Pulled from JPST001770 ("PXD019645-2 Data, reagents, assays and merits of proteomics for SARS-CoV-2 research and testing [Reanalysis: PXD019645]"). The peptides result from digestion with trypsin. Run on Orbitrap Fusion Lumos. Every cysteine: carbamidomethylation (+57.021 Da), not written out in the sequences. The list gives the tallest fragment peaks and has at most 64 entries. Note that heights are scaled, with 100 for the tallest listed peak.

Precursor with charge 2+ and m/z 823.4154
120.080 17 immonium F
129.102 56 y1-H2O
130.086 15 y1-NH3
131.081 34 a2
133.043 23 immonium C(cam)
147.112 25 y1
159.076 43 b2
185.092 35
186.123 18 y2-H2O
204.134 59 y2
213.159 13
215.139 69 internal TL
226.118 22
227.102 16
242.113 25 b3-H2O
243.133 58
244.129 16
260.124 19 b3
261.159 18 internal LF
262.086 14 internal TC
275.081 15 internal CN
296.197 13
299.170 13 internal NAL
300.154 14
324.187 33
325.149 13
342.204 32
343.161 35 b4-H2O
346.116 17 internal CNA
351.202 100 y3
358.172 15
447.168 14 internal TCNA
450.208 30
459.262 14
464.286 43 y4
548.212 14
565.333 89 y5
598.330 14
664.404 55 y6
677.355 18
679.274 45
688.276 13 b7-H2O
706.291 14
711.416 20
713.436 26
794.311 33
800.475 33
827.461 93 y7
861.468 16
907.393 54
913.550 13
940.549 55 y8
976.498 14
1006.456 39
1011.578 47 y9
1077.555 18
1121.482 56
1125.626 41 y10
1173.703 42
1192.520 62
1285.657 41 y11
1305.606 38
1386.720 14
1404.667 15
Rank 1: SATTCNALYVTLFGK (prob. 0.99)
Chemical formula: C73H116N18O23S; Monoisotopic mass: 1644.8181 Da; Explained intensity: 54%; Observed mass: 1644.816 Da